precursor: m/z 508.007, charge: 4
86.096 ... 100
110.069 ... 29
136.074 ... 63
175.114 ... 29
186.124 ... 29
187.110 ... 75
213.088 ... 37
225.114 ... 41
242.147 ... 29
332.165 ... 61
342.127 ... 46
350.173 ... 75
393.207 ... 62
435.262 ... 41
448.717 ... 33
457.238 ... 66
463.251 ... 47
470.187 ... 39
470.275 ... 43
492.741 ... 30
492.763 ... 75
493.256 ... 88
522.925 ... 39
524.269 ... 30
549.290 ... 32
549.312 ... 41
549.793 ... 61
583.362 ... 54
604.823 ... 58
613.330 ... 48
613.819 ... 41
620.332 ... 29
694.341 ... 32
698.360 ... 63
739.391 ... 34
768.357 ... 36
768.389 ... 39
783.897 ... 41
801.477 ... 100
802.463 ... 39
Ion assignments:
  86.096 immonium L/I
  136.074 immonium Y
  187.110 b2
  332.165 b3-H2O
  350.173 b3
  393.207 y7²⁺
  435.262 a4
  448.717 y8-NH3²⁺
  457.238 y8²⁺
  463.251 b4
  492.763 y9²⁺
  522.925 y14³⁺
  549.290 y10²⁺
  604.823 y11-NH3²⁺
  613.330 y11²⁺
  768.389 y7-NH3
  783.897 y14²⁺
Call: VSYIPDEQIAQGPENGRR (90%)
Matched intensity: 49%; Bonds covered: 8 of 17; Species: Homo sapiens; Order not shown by the fragments: V1-S2, P5-E7, G12-R18

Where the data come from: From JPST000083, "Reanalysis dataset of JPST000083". The sample was taken from Homo sapiens. The sample: strain: 414C2 induced pluripotent stem cell line; material: cells. Proteins were subjected to digestion with trypsin. For these measurements the instrument was TripleTOF 5600.